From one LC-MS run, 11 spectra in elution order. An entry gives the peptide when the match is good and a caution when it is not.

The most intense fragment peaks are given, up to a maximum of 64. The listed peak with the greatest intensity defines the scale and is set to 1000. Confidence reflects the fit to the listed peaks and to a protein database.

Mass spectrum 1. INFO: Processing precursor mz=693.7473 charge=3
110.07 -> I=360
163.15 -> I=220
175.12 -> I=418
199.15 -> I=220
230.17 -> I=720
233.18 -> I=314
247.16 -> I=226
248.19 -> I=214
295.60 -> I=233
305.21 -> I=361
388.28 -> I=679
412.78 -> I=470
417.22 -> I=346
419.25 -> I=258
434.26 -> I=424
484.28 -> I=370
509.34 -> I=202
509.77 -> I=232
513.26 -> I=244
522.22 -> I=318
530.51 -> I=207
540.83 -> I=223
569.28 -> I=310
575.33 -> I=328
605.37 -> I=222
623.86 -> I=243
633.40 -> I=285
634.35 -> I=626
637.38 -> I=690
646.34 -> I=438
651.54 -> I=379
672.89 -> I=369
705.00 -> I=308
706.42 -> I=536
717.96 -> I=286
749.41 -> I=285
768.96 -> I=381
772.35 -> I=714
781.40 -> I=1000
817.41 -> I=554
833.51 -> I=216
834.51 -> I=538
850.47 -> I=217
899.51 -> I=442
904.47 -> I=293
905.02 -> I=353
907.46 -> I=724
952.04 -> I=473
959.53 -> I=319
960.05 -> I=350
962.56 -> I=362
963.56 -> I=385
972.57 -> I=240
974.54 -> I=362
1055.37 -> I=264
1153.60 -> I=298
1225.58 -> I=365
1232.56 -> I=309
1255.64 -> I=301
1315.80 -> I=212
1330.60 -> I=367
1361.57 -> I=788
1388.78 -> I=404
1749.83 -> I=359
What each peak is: 637.38 = y3+, 833.51 = y5+, 434.26 = b1+, 646.34 = b3+, 623.86 = b6++, 305.21 = intact tag
Top hit: [TMTpro]-EPDK[TMTpro]PAPVEGK[TMTpro] - 0.90
Matched intensity: 10%
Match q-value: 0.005
Taxon: Homo sapiens
Neutral mass: 2078.220 Da

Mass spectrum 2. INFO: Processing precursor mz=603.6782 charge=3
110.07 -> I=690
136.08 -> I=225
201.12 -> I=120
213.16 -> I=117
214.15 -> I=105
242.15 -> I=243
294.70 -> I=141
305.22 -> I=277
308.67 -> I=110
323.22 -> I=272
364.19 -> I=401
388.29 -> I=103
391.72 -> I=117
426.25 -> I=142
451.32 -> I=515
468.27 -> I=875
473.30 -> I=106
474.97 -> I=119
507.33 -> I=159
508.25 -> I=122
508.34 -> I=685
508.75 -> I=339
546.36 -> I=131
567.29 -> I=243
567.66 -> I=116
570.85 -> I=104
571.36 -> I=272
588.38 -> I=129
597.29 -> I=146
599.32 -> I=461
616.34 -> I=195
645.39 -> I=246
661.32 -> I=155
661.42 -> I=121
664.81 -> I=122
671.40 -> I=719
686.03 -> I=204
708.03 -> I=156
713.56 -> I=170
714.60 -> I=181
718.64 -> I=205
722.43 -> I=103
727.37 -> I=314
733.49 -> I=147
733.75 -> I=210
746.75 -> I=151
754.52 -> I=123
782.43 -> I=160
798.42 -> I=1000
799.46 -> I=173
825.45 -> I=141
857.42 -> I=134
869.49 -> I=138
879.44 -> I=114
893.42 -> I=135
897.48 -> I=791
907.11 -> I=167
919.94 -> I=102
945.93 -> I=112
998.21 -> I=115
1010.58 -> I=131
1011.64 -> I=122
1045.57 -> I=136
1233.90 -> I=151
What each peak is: 451.32 = y1+, 508.34 = y2+, 671.40 = y3+, 799.46 = y4+, 468.27 = b1+, 599.32 = b2+, 727.37 = b3+, 798.42 = b4+, 897.48 = b5+, 1010.58 = b6+, 782.43 = y4-NH3+, 391.72 = y4-NH3++, 869.49 = a5+, 213.16 = internal VI, 214.15 = internal IQ-CO, 242.15 = internal IQ, 136.08 = imm(Y), 305.22 = intact tag
Top hit: [TMTpro]-YMQAVIQYGK[TMTpro] - 0.99
Matched intensity: 47%
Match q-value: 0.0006
Taxon: Homo sapiens
Neutral mass: 1808.013 Da

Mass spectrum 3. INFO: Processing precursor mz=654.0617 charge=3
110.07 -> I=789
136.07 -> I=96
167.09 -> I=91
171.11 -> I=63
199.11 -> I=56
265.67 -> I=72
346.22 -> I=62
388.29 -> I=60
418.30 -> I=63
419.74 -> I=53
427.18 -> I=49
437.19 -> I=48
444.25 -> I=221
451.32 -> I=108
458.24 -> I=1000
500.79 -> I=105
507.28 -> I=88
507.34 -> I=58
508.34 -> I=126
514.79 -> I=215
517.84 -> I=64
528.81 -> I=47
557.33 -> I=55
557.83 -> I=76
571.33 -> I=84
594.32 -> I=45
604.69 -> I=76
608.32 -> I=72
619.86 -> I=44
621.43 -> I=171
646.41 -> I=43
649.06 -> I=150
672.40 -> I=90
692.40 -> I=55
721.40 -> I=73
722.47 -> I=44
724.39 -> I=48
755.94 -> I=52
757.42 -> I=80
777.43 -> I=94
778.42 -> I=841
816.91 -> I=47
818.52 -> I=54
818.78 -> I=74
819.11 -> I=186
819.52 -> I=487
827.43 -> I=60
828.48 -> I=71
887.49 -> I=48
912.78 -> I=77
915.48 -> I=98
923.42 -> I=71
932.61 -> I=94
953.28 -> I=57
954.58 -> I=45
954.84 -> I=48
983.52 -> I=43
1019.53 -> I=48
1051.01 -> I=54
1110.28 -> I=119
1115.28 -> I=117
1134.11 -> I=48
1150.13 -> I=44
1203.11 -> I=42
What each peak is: 451.32 = y1+, 508.34 = y2+, 621.43 = y3+, 722.47 = y4+, 819.52 = y5+, 932.61 = y6+, 507.28 = b2+, 608.32 = b3+, 721.40 = b4+, 778.42 = b5+, 915.48 = b6+, 458.24 = b6++, 514.79 = b7++, 571.33 = b8++, 619.86 = b9++, 887.49 = a6+, 171.11 = internal LG, 199.11 = internal PT, 110.07 = imm(H)
Top hit: [TMTpro]-SDTLGHILPTLGK[TMTpro] - 0.99
Matched intensity: 58%
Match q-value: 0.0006
Taxon: Homo sapiens
Neutral mass: 1959.163 Da

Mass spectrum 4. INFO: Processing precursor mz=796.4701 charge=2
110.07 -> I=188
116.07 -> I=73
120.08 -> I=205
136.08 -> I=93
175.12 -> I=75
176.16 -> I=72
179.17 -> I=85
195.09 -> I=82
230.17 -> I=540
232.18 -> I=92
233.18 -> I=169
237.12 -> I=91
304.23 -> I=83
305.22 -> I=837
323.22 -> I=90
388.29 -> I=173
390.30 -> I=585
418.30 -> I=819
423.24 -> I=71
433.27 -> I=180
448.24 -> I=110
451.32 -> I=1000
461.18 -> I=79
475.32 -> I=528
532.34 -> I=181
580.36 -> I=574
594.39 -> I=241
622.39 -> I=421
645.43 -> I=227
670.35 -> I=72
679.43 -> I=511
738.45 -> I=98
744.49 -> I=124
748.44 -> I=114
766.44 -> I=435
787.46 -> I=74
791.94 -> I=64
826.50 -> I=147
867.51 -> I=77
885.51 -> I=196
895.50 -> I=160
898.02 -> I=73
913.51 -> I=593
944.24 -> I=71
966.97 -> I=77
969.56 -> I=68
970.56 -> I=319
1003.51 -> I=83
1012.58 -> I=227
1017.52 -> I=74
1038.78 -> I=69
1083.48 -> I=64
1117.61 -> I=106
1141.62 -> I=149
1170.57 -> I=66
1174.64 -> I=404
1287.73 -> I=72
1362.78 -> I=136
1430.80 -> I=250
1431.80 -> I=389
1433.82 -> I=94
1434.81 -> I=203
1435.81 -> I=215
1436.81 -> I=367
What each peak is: 451.32 = y1+, 580.36 = y2+, 679.43 = y3+, 826.50 = y4+, 970.56 = y6+, 1117.61 = y7+, 1174.64 = y8+, 418.30 = b1+, 475.32 = b2+, 622.39 = b3+, 766.44 = b5+, 913.51 = b6+, 1012.58 = b7+, 1141.62 = b8+, 748.44 = b5-H2O+, 895.50 = b6-H2O+, 390.30 = a1+, 594.39 = a3+, 885.51 = a6+, 787.46 = p-H2O++, 120.08 = imm(F), 305.22 = intact tag
Top hit: [TMTpro]-IGFGSFVEK[TMTpro] - 0.85 / [TMTpro]-LGFGSFVEK[TMTpro] - 0.10
I/L variants: identical fragment masses.
Matched intensity: 61%
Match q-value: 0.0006
Neutral mass: 1590.926 Da

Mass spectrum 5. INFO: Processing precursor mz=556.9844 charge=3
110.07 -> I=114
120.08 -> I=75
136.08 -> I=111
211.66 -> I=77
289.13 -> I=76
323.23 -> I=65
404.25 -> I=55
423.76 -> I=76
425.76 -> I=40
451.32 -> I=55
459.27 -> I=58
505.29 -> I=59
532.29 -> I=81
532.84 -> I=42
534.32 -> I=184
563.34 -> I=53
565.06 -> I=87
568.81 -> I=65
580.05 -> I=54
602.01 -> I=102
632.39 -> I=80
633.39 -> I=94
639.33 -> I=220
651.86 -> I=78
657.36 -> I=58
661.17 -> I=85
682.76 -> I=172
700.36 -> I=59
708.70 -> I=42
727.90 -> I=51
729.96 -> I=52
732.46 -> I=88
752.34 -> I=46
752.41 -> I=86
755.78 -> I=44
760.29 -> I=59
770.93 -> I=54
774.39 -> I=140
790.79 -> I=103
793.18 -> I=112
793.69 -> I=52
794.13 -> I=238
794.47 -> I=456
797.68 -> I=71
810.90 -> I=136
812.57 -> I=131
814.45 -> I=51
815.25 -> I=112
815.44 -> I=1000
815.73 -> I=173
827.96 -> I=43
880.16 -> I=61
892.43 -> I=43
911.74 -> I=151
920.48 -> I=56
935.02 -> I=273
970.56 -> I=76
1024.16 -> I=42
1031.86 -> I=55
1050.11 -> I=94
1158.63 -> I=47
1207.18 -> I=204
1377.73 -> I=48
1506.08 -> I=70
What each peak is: 639.33 = y5+, 752.41 = y6+, 534.32 = b3+, 633.39 = b4+, 732.46 = b5+, 289.13 = y2-NH3+, 136.08 = imm(Y)
Top hit: [TMTpro]-SAAVVNAIGLYMR - 0.90
Matched intensity: 12%
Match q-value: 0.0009
Taxon: Homo sapiens
Neutral mass: 1667.931 Da

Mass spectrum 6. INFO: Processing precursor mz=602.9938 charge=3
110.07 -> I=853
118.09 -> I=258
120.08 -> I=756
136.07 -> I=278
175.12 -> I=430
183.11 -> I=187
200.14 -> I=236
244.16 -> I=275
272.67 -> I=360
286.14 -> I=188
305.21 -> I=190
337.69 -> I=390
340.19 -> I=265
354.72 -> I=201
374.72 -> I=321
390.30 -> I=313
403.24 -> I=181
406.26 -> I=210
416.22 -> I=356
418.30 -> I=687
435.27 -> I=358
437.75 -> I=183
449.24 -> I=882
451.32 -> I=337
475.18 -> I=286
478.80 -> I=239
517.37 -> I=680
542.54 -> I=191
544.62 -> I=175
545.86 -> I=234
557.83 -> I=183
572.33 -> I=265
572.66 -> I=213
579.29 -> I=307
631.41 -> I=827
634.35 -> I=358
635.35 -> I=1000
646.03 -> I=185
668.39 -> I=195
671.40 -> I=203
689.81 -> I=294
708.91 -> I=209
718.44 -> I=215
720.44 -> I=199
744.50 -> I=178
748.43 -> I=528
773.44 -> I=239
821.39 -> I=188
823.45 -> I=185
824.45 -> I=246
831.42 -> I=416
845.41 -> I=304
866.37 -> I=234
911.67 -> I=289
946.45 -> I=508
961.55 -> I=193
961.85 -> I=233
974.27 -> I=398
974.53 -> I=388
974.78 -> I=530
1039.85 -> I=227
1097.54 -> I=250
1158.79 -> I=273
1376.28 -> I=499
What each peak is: 175.12 = y1+, 435.27 = y3+, 572.33 = y4+, 671.40 = y5+, 831.42 = y6+, 416.22 = y6++, 946.45 = y7+, 418.30 = b1+, 635.35 = b3+, 748.43 = b4+, 390.30 = a1+, 720.44 = a4+, 110.07 = imm(H), 120.08 = imm(F), 305.21 = intact tag
Top hit: [TMTpro]-LC[Carbamidomethyl]GLIDC[Carbamidomethyl]VHFLR - 0.99
Matched intensity: 33%
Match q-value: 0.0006
Taxon: Homo sapiens
Neutral mass: 1805.960 Da

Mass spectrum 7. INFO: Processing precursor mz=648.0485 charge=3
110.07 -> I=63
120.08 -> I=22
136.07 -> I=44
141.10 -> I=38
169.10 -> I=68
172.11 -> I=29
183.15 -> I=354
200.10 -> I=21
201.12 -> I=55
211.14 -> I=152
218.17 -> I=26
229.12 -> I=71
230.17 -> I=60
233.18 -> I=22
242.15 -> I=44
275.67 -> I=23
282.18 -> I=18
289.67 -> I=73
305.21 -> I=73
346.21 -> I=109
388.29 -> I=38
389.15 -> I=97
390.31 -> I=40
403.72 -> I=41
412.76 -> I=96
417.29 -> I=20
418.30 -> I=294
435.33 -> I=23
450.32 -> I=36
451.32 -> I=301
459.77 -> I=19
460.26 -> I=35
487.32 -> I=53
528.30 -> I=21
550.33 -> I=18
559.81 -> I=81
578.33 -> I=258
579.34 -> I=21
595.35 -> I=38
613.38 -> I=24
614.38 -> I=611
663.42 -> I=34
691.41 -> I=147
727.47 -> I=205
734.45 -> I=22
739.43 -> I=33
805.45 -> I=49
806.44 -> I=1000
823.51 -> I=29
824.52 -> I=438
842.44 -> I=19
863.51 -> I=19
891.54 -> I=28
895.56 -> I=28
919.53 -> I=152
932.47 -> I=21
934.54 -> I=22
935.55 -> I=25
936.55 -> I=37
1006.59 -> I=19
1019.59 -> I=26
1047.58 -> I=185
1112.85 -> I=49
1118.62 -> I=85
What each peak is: 451.32 = y1+, 614.38 = y2+, 727.47 = y3+, 824.52 = y4+, 412.76 = y4++, 895.56 = y5+, 418.30 = b1+, 578.33 = b2+, 691.41 = b3+, 806.44 = b4+, 919.53 = b5+, 1047.58 = b6+, 1118.62 = b7+, 1006.59 = y6-NH3+, 390.31 = a1+, 550.33 = a2+, 663.42 = a3+, 1019.59 = a6+, 141.10 = internal AP-CO, 169.10 = internal AP, 172.11 = internal QA-CO, 183.15 = internal PL-CO, 200.10 = internal QA, 201.12 = internal LD-CO, 211.14 = internal PL, 229.12 = internal LD, 242.15 = internal LQ, 282.18 = internal APL, 389.15 = internal C[Carbamidomethyl]LD, 136.07 = imm(Y), 305.21 = intact tag
Top hit: [TMTpro]-IC[Carbamidomethyl]LDLQAPLYK[TMTpro] - 0.99
Matched intensity: 81%
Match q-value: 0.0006
Taxon: Homo sapiens
Neutral mass: 1941.124 Da

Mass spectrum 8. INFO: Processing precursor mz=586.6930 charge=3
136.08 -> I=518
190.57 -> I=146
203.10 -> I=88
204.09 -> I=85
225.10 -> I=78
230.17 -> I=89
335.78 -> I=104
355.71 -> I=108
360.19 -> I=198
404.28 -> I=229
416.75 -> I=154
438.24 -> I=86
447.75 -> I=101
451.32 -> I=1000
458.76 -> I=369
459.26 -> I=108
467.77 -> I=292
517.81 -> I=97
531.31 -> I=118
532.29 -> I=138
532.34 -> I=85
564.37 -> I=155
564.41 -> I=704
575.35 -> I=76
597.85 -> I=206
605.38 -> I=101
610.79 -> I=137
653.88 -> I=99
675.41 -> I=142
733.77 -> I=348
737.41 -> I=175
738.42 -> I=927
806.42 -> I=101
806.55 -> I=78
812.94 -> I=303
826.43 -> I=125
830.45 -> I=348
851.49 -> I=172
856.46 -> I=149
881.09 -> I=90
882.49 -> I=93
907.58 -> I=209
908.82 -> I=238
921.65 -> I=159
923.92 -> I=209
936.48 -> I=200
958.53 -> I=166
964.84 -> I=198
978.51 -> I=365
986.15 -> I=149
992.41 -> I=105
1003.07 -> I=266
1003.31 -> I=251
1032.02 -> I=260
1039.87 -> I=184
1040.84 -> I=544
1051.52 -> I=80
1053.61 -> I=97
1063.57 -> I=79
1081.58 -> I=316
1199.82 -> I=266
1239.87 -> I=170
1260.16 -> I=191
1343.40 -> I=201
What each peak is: 451.32 = y1+, 564.41 = y2+, 806.55 = y4+, 907.58 = y5+, 404.28 = b1+, 575.35 = b3+, 738.42 = b4+, 851.49 = b5+, 1081.58 = b7+, 1063.57 = b7-H2O+, 136.08 = imm(Y)
Top hit: [TMTpro]-VGNYLTELLK[TMTpro] - 0.99
Matched intensity: 32%
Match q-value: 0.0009
Taxon: Homo sapiens
Neutral mass: 1757.057 Da

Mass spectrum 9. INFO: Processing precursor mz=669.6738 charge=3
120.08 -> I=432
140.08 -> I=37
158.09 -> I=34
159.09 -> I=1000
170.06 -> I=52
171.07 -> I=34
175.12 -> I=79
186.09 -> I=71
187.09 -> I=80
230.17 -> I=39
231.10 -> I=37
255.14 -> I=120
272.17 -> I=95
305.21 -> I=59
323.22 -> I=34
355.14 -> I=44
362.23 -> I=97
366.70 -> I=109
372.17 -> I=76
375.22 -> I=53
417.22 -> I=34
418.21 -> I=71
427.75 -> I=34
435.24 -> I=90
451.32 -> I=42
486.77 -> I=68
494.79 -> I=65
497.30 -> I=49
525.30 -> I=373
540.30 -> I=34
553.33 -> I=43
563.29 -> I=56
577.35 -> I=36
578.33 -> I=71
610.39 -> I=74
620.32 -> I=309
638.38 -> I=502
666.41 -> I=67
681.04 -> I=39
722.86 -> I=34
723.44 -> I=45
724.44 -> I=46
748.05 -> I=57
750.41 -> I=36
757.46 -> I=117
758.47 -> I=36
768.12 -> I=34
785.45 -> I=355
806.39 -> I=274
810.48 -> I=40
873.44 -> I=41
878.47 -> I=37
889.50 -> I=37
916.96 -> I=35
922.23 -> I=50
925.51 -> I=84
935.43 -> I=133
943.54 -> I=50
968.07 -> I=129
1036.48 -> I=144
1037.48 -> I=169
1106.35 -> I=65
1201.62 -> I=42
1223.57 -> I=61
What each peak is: 175.12 = y1+, 272.17 = y2+, 435.24 = y3+, 563.29 = y4+, 620.32 = y5+, 806.39 = y6+, 935.43 = y7+, 1036.48 = y8+, 362.23 = b1+, 525.30 = b2+, 638.38 = b3+, 785.45 = b4+, 1201.62 = b7+, 158.09 = y1-NH3+, 255.14 = y2-NH3+, 417.22 = y3-H2O+, 418.21 = y3-NH3+, 497.30 = a2+, 610.39 = a3+, 757.46 = a4+, 186.09 = internal GQ, 372.17 = internal WGQ, 120.08 = imm(F), 159.09 = imm(W), 305.21 = intact tag, 1037.48 = y8+ M+1
Top hit: [TMTpro]-GYLFWTEWGQYPR - 0.99
Matched intensity: 71%
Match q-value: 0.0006
Taxon: Homo sapiens
Neutral mass: 2006.000 Da

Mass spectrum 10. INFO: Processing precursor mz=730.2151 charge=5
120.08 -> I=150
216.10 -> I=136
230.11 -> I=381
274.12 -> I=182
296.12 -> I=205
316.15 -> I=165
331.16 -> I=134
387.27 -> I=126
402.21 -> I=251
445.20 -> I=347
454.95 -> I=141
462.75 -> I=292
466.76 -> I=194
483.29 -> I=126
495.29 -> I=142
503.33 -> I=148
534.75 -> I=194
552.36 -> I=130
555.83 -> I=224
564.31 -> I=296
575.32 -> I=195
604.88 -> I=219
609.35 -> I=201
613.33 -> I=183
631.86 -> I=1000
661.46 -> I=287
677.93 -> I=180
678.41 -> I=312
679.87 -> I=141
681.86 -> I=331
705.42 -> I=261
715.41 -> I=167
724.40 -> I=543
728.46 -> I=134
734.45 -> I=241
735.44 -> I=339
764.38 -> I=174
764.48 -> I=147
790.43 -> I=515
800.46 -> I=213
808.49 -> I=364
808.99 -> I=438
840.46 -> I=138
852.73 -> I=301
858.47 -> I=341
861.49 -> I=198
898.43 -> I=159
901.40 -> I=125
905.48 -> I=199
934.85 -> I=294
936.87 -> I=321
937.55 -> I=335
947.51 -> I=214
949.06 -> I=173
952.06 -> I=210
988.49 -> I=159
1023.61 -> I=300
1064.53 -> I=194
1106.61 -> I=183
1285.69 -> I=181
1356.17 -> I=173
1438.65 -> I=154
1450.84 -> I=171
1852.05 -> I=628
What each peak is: 1023.61 = y9+, 728.46 = y10++, 952.06 = y14++, 564.31 = b2+, 120.08 = imm(F)
Top hit: [TMTpro]-MQILQAVQTNELAFDNAK[TMTpro]PVISPLELR - 0.60
Neutral mass: 3646.039 Da

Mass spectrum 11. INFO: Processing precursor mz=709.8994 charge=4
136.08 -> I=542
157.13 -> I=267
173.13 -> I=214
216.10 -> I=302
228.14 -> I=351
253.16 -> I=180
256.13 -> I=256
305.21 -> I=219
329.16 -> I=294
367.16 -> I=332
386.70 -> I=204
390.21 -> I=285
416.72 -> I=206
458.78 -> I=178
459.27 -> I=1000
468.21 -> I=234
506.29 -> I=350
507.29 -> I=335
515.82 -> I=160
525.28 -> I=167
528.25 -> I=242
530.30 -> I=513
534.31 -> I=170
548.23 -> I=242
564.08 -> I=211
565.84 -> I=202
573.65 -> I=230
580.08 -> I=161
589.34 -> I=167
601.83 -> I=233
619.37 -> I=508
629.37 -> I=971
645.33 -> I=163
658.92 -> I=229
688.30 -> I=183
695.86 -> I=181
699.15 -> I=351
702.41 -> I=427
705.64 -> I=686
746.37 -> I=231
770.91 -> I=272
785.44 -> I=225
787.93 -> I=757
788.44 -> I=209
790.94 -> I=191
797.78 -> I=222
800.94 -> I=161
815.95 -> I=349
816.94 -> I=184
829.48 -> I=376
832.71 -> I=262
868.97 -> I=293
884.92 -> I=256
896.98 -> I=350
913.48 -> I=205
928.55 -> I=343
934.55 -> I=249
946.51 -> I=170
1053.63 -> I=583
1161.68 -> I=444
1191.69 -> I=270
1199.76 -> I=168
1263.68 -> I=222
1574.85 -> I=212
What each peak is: 459.27 = y4+, 530.30 = y5+, 629.37 = y6+, 829.48 = y8+, 928.55 = y9+, 1574.85 = y15+, 787.93 = y15++, 506.29 = b2+, 619.37 = b3+, 934.55 = b6+, 1161.68 = b8+, 329.16 = y3-NH3+, 702.41 = b4-H2O+, 705.64 = p-NH3++++, 256.13 = internal TPG, 548.23 = internal PGTEY, 136.08 = imm(Y)
Top hit: [TMTpro]-NSITLTNLTPGTEYVVSIVALNGR - 0.90
Matched intensity: 42%
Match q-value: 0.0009
Taxon: Homo sapiens
Neutral mass: 2835.568 Da

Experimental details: Species sampled: Homo sapiens. Recorded for this sample: run type: fraction series; material: spinal cord tissue; extract: high-pH reversed-phase peptide fraction; fraction: 24. The proteins underwent trypsin digestion. Spectra were acquired by HCD fragmentation; the instrument was Orbitrap Astral.